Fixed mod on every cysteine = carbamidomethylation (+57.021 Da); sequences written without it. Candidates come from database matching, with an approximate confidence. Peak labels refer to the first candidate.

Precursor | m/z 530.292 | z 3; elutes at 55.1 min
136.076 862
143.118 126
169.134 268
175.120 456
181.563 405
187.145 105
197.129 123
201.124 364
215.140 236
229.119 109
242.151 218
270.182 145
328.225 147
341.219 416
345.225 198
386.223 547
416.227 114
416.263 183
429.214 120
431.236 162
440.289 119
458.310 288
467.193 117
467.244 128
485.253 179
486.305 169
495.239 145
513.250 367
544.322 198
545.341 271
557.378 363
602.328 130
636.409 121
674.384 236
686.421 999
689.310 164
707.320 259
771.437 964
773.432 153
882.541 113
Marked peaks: 175.120 (y1); 345.225 (y2); 458.310 (y3); 557.378 (y4); 686.421 (y5); 882.541 (y7); 707.320 (b5); 429.214 (b3-17); 689.310 (b5-18); 143.118 (imm(K(ac)))
Peptide call: QFK[+42.0106]TCPVEVIK[+42.0106]R, probability 85%
Modified residues: acetylation on K3 and acetylation on K11; Share of listed intensity explained: 29%; Organism: Saccharomyces cerevisiae; Precursor neutral mass: 1587.854 Da; Order taken from the database: Q1-C5, P6-V7

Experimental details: The sample material stems from Saccharomyces cerevisiae. The sample: material: cells; medium: medium lacking leucine and uracil. Proteins were digested with trypsin. Precursors were fragmented using HCD; instrument: Orbitrap Eclipse.